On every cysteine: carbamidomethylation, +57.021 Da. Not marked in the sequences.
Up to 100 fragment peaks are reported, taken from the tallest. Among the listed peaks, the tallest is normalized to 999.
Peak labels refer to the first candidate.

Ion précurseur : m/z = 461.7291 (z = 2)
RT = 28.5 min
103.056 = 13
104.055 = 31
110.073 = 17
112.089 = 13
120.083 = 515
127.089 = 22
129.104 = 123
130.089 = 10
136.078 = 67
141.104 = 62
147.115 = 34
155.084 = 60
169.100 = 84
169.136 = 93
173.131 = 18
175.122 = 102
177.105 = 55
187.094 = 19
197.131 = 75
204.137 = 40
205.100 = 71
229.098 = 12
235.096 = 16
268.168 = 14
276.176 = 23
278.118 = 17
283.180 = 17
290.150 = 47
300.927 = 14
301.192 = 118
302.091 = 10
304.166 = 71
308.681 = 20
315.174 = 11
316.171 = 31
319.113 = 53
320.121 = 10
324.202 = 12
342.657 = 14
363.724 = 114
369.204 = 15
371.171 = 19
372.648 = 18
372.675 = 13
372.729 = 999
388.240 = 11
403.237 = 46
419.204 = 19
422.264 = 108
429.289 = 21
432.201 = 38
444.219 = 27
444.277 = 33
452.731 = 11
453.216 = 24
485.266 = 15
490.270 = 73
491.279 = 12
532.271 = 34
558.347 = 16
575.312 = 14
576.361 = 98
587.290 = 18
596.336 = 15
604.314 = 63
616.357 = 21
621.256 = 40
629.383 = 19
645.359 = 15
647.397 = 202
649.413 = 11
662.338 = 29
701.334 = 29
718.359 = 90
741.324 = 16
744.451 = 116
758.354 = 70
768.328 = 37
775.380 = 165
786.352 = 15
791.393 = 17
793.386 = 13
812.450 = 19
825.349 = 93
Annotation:
120.083: immonium F
775.380: y(7)
175.122: y(1)
718.359: y(6)
490.270: y(4)
205.100: b(2)
758.354: y(7)-17
604.314: y(5)
177.105: a(2)
290.150: y(2)
403.237: y(3)
701.334: y(6)-17
453.216: prec-17^2+
587.290: y(5)-17
112.089: immonium R-17
315.174: internal-NSI
Candidates, best first:
* FGNNSIDR (99%)
Molecular formula: C38H59N13O14
Calculated mass: 921.4304 Da
Precursor mass error: +14.3 ppm
Share of listed intensity explained: 28%
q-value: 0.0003
Order not shown by the fragments: none
Apparently also in the isolation window: GGYLYHGR (2+, m/z 461.74): b(3) 278.118, y(3) 369.204, y(4) 532.271, y(5) 645.359

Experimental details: Sample details: material: bacterial cells; medium: meat simulation medium; time: exponential growth phase. Digested with trypsin. Data were collected with HCD fragmentation on Q Exactive HF-X.